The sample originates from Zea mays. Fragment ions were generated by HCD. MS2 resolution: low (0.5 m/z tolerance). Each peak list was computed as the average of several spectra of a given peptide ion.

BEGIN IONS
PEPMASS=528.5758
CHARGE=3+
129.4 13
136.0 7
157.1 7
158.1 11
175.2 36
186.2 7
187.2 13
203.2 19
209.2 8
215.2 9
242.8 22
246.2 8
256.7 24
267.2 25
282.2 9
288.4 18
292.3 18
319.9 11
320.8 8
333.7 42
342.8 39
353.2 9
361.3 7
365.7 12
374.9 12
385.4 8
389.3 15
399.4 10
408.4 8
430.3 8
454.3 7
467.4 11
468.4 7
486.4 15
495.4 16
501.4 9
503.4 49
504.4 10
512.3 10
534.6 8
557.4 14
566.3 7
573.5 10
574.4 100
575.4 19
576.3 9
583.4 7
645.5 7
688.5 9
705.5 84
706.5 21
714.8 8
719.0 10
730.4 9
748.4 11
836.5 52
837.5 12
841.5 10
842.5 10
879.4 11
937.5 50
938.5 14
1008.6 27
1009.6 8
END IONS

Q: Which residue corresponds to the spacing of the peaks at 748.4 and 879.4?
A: The separation is 131.0, consistent with methionine (M) at residue mass 131.0.

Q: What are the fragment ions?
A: 175.2: y1 +R; 389.3: y3 +TL; 503.4: y4 +N; 574.4: y5 +A; 353.2: y6^2 +M; 836.5: y7 +M; 937.5: y8 +T; 1008.6: y9 +A; 573.5: y10^2 +H; 645.5: y12^2 +GS; 719.0: y13^2 +F; 748.4: b7; 374.9: b7^2; 879.4: b8 +M; 157.1: y1-18; 158.1: y1-17; 486.4: y4-17; 557.4: y5-17; 730.4: b7-18; 365.7: b7-18^2; 267.2: a2; 705.5: y6 or b13^2; 504.4: y4 M+1; 575.4: y5 M+1; 837.5: y7 M+1; 938.5: y8 M+1; 1009.6: y9 M+1

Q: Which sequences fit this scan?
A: M[Oxidation]FGSHATMMANTLR
Certainty: 99%

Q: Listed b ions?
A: b7 and b8.

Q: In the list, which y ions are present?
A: y1, y3, y4, y5, y6, y7, y8, y9, y10, y12 and y13.

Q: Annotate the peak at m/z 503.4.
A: What appears at m/z 503.4 is y4, namely the last 4 residues (NTLR), charge 1+.